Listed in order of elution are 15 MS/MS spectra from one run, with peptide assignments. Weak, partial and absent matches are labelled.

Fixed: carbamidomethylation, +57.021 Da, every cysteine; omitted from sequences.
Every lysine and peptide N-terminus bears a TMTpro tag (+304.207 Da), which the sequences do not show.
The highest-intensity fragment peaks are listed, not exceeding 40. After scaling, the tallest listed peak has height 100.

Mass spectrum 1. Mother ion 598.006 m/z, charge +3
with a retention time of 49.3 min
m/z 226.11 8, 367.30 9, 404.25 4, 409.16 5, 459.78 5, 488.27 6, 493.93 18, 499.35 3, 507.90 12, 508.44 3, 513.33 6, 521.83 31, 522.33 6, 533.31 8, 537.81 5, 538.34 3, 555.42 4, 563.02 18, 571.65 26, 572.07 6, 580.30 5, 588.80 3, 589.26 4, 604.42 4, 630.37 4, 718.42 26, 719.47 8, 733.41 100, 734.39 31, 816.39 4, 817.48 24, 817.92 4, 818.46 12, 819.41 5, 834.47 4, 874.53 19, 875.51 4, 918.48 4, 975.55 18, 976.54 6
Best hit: DIALVTTAVAQGDLT (tentative)
Fragment matches: y5 or b2 533.31; b5 816.39

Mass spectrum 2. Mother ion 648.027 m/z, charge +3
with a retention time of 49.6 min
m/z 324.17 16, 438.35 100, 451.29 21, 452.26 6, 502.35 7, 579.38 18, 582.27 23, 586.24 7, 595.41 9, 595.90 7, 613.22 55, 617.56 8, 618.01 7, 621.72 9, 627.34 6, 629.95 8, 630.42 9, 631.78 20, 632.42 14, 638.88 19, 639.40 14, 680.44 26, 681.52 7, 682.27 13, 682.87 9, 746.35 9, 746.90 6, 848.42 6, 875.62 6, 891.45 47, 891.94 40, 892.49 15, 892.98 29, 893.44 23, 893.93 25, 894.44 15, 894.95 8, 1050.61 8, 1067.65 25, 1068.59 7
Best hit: RADLDQCVTQK (firm)
PTMs: only the fixed ones
Molecular formula: C69[13C]14H142N20[15N]4O26S
Theoretical neutral mass: 1941.0599 Da
Fragment matches: b3^2 324.17; b5^2 438.35; y1 451.29; y1 iso1 452.26; b6^2 502.35; y2 579.38; b7^2 582.27; b3-NH3 630.42; b8^2 631.78; y8-H2O^2 639.40; y3 680.44; y3 iso1 681.52; b9^2 682.27; b10^2 746.35; b5 875.62; y6-NH3 1050.61; y6 1067.65; y6 iso1 1068.59

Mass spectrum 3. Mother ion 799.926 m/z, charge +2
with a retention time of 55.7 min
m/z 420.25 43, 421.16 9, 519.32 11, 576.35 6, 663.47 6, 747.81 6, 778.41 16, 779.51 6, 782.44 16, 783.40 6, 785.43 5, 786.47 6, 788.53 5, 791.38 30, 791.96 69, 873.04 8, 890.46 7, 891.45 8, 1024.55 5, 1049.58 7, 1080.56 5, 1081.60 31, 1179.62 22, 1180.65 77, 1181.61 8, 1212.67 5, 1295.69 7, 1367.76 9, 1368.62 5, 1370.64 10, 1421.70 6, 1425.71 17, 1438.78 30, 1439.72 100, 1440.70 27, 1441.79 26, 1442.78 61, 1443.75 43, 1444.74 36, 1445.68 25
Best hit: DVGSLNGTYVNR (fair)
Fragment matches: b1 420.25; b1 iso1 421.16; b2 519.32; b3 576.35; b4 663.47; b6 890.46; y10 1080.56; y11 1179.62

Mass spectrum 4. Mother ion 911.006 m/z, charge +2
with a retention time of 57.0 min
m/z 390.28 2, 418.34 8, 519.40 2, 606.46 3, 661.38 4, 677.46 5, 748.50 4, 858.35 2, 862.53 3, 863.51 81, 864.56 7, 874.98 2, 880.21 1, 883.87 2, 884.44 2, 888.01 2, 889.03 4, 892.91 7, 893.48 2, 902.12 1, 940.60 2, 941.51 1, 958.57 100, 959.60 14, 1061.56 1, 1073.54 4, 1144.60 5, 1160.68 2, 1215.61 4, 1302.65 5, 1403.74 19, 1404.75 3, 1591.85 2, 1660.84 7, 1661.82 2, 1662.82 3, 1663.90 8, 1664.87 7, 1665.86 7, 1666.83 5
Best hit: ITSAADPTVGQTVTR (firm)
PTMs: only the fixed ones
Molecular formula: C71[13C]7H134N20[15N]2O27
Theoretical neutral mass: 1819.9964 Da
Fragment matches: a1 390.28; b1 418.34; b2 519.40; b3 606.46; y6 661.38; b4 677.46; b5 748.50; b6 863.51; b6 iso1 864.56; y9-H2O 940.60; y9 958.57; y9 iso1 959.60; b8 1061.56; y10 1073.54; y11 1144.60; b9 1160.68; y12 1215.61; y13 1302.65; y14 1403.74; y14 iso1 1404.75

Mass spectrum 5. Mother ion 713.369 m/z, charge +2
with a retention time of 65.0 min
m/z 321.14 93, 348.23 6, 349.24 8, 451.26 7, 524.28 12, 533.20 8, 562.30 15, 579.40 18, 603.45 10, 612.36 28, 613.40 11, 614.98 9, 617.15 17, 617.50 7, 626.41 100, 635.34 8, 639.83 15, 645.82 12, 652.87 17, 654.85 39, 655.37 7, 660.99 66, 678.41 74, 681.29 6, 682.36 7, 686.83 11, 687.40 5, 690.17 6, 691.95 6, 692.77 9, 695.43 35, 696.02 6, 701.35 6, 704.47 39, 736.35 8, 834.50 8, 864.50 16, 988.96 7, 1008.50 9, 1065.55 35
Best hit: ASATTQGSGWGV (good)
PTMs: only the fixed ones
Molecular formula: C55[13C]7H97N15[15N]2O21
Theoretical neutral mass: 1424.7220 Da
Fragment matches: a1 348.23; y6 562.30; b4-H2O 617.50; b4 635.34; y7 690.17; precursor-H2O^2 704.47; b5 736.35; b6 864.50; b8 1008.50; b9 1065.55

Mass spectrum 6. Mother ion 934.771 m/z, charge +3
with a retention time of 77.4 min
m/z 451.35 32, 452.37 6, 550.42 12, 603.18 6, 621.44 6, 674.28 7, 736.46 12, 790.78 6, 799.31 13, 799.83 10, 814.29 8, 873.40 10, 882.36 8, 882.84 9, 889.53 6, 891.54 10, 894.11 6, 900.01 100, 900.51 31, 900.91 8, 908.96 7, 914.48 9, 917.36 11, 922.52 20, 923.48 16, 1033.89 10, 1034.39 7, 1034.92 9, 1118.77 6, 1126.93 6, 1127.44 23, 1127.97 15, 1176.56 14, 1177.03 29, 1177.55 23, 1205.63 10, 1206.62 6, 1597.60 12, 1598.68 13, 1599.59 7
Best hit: YGSNYCGDTN(deam)CPSVWDAVK (tentative); or YGSN(deam)YCGDTNCPSVWDAVK (speculative)
Same sequence; the site is what is uncertain.
Fragment matches for the first candidate: y1 451.35; y1 iso1 452.37; y2 550.42; y3 621.44; y9-H2O^2 674.28; y4 736.46; b11^2 799.31; b13-H2O^2 882.36; b5 889.53; b13^2 891.54; y5 922.52; b15^2 1033.89; b17^2 1127.44; b18^2 1176.56; y8 1205.63; y8 iso1 1206.62; b11 1597.60; b11 iso1 1598.68

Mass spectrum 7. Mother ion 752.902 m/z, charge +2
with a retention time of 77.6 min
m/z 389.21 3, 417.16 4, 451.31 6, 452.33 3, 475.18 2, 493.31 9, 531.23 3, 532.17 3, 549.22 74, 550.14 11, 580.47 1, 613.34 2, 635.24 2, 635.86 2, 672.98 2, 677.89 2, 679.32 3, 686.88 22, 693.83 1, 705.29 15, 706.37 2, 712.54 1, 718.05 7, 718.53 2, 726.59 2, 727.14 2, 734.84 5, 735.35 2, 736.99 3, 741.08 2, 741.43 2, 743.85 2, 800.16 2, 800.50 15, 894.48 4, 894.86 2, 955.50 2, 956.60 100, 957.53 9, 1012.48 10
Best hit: STPPIGVPDGFN (good)
PTMs: only the fixed ones
Molecular formula: C62[13C]7H106N14[15N]2O21
Theoretical neutral mass: 1503.7894 Da
Fragment matches: b2 493.31; y5-H2O 531.23; y5 549.22; y5 iso1 550.14; y7 705.29; y7 iso1 706.37; precursor-H2O^2 743.85; b5 800.50; b7 956.60; b7 iso1 957.53; y10 1012.48

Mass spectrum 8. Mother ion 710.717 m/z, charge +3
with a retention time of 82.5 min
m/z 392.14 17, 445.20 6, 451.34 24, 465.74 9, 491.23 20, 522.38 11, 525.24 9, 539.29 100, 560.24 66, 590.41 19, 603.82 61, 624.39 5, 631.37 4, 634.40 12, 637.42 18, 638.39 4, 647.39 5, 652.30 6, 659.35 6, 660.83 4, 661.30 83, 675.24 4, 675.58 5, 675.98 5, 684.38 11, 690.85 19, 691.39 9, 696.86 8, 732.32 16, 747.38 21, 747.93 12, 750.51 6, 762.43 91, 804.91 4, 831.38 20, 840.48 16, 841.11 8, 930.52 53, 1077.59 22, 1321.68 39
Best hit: AFTPEACADLLDAK (good)
PTMs: only the fixed ones
Molecular formula: C82[13C]14H154N18[15N]4O29S
Theoretical neutral mass: 2129.1324 Da
Fragment matches: y1 451.34; y2 522.38; y7^2 525.24; b3 624.39; b9^2 634.40; y3 637.42; y3 iso1 638.39; b10^2 690.85; b11^2 747.38; y4 750.51; b13-H2O^2 831.38; b13^2 840.48

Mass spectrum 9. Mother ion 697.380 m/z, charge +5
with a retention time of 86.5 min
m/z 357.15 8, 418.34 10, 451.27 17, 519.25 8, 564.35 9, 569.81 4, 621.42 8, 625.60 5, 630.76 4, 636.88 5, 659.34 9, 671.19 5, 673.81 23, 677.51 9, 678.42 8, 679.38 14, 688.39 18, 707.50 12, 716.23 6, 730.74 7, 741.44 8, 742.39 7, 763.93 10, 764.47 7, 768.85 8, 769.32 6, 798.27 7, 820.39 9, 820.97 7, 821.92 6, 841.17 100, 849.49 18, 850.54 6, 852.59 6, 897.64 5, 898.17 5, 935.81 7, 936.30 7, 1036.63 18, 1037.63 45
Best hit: IPYGGGIGAVEHHSESPETLFAHVAGLK picked at isotope +1 (good)
PTMs: only the fixed ones
Molecular formula: C146[13C]14H247N37[15N]4O45
Theoretical neutral mass: 3480.8651 Da
Fragment matches: b1 418.34; y1 451.27; y2 564.35; y3 621.42; b3 678.42; a4 707.50; a5 764.47; b6 849.49; b6 iso1 850.54

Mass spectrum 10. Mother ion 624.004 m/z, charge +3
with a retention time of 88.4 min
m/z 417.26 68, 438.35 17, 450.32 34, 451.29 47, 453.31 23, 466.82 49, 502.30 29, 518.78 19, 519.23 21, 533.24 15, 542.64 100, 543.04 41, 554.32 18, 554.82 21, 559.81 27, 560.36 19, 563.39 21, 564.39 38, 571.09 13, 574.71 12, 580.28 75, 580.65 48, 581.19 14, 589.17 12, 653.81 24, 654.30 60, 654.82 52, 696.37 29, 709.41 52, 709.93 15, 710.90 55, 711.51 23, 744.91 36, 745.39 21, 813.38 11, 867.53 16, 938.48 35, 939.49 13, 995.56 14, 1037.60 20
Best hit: DYIHVADLADAHLL (firm)
PTMs: only the fixed ones
Molecular formula: C79[13C]7H133N19[15N]2O25
Theoretical neutral mass: 1868.9957 Da
Fragment matches: b4^2 417.26; y4 453.31; b5^2 466.82; b6^2 502.30; y10^2 519.23; b12^3 542.64; b7^2 559.81; b13^3 580.65; b3 696.37; b10^2 709.41; b11^2 744.91; b12^2 813.38; y8 867.53; y9 938.48; y9 iso1 939.49; y10 1037.60

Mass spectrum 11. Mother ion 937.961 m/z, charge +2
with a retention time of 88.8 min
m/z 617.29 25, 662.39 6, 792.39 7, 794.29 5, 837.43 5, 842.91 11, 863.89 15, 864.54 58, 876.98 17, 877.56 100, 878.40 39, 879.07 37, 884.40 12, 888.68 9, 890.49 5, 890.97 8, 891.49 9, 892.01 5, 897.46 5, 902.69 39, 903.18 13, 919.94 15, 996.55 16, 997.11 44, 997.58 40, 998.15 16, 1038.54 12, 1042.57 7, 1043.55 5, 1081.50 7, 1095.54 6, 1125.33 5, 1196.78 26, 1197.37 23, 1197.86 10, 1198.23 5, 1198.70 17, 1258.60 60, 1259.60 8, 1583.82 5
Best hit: ELSCPFGYPDLTTA (good)
PTMs: only the fixed ones
Molecular formula: C78[13C]7H128N16[15N]2O27S
Theoretical neutral mass: 1873.9093 Da
Fragment matches: y6 617.29; b4 794.29; y8 837.43; b5 891.49; b6 1038.54; y10 1081.50; b7 1095.54; b8 1258.60; b8 iso1 1259.60; b11 1583.82

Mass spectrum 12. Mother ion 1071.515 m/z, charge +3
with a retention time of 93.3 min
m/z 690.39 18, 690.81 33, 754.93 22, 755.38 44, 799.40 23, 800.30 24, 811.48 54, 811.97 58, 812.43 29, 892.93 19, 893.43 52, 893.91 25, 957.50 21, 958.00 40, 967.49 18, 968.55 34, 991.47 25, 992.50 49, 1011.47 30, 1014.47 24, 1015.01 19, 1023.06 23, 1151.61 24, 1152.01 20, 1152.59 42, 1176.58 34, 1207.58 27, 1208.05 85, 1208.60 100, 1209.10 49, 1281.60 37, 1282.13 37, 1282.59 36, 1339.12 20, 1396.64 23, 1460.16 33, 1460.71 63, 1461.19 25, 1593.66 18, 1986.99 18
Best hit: QAAEHPGTALVEIYQNCNIFNDGAFE (good)
PTMs: only the fixed ones
Molecular formula: C135[13C]7H211N35[15N]2O46S
Theoretical neutral mass: 3211.5205 Da
Fragment matches: b11^2 690.81; b12^2 755.38; y7 799.40; b13^2 811.48; b14^2 893.43; b15^2 957.50; a7 967.49; b16^2 or y17-H2O^2 1014.47; b19^2 1208.05; b20^2 1281.60; b24^2 1460.16

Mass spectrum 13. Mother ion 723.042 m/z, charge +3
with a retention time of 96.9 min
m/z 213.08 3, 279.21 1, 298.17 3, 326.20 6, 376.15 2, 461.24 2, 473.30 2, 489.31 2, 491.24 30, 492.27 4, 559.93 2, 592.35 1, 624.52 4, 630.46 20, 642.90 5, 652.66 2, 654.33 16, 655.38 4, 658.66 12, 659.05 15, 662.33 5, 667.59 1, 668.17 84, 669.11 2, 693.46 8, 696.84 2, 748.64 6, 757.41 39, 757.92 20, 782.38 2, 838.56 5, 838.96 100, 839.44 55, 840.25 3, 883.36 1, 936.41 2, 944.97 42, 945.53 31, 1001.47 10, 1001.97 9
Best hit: LTIWGNHSATQYPDIF (good)
PTMs: only the fixed ones
Molecular formula: C95[13C]7H148N22[15N]2O28
Theoretical neutral mass: 2166.1070 Da
Fragment matches: y4 491.24; y4 iso1 492.27; b9^2 642.90; y5 654.33; y5 iso1 655.38; b10^2 693.46; b11-H2O^2 748.64; b11^2 757.41; y6 782.38; b12^2 838.96; b14^2 944.97; b15^2 1001.47

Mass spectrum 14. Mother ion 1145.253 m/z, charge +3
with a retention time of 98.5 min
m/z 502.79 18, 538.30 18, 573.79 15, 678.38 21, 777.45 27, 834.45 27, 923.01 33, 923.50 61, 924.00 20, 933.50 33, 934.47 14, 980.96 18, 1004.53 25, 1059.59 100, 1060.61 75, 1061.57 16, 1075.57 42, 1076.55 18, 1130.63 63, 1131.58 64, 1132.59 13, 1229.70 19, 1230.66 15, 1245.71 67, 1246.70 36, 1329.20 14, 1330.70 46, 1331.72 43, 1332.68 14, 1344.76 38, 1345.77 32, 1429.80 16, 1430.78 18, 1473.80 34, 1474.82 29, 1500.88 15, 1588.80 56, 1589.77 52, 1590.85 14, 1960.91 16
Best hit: EDIDGVAAAVVEN(deam)GADTAVTVAPFHGFIWR picked at isotope +1 (good)
PTMs: deamidation on N13
Molecular formula: C149[13C]7H235N37[15N]2O48
Theoretical neutral mass: 3431.7322 Da
Fragment matches: b7^2 502.79; b8^2 538.30; b9^2 573.79; y5 678.38; b4 777.45; b5 834.45; y17^2 923.01; b6 933.50; b6 iso1 934.47; y18^2 980.96; b7 1004.53; y8 1059.59; y8 iso1 1060.61; b8 1075.57; b8 iso1 1076.55; y9 1130.63; y10 1229.70; y10 iso1 1230.66; b10 1245.71; b10 iso1 1246.70; y11 1330.70; y11 iso1 1331.72; b11 1344.76; b11 iso1 1345.77; y12 1429.80; b12 1473.80; b12 iso1 1474.82; y13 1500.88; b13 1588.80; b13 iso1 1589.77

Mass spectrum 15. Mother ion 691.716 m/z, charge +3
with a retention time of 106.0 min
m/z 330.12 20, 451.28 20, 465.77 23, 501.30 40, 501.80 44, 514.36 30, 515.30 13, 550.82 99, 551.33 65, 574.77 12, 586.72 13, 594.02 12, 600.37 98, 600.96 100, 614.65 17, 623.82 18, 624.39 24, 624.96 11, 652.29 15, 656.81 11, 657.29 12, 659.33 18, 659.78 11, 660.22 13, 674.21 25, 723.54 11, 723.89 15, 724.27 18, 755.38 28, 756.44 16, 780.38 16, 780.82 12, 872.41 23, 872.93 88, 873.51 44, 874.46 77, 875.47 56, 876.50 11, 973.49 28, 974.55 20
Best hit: EPSGVVGAVVPWNFPLT (good)
PTMs: only the fixed ones
Molecular formula: C92[13C]7H150N20[15N]2O26
Theoretical neutral mass: 2072.1267 Da
Fragment matches: y3 330.12; b8^2 501.30; b9^2 550.82; b10^2 600.37; b4-H2O 657.29; b14^2 872.93; b6 873.51; y7 874.46; y7 iso1 875.47; y8 973.49; y8 iso1 974.55

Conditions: Source organism: Streptomyces formicae. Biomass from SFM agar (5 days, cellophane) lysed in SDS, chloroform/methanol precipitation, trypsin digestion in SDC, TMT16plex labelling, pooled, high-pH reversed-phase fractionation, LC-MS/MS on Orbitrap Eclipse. The sample: material: whole-cell biomass; medium: SFM agar; time: 5 days growth. Cleavage enzyme: trypsin. Instrument: Orbitrap Eclipse, CID. Fragments were measured at unit resolution, so match them within 0.5 m/z.